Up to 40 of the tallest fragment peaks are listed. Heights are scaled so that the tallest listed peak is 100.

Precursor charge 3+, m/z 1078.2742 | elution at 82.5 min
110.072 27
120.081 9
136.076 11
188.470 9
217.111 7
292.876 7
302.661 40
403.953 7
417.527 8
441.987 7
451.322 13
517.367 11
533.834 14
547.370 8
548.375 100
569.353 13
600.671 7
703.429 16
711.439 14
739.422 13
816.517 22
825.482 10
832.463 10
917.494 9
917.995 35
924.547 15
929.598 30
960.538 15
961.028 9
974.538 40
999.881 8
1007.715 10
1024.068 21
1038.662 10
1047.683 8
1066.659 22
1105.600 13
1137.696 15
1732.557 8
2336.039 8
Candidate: [+304.2071]-LVEGILHAPDAGWGNLVYVVNYPK[+304.2071] (prob. 99%)
Precursor error: +2.0 ppm | Intensity explained: 72% | Protein's organism: Mus musculus | Precursor neutral mass: 3231.801 Da
Assignments: 110.072 is Imm-H, 136.076 is Imm-Y, 451.322 is y1, 517.367 is b2, 533.834 is b7++, 548.375 is y2, 569.353 is b8++, 703.429 is b4, 711.439 is y3, 739.422 is b12++, 816.517 is b5, 825.482 is y4, 832.463 is b13++, 917.995 is b15++, 924.547 is y5, 929.598 is b6, 974.538 is b16++, 1024.068 is b17++, 1038.662 is a7, 1066.659 is b7, 1105.600 is b18++, 1137.696 is b8

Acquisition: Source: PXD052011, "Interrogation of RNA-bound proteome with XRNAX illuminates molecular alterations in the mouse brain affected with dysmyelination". organism=Mus musculus. Recorded for this sample: material: whole brain. The proteins had been digested by trypsin. These are HCD spectra acquired on Q Exactive HF-X.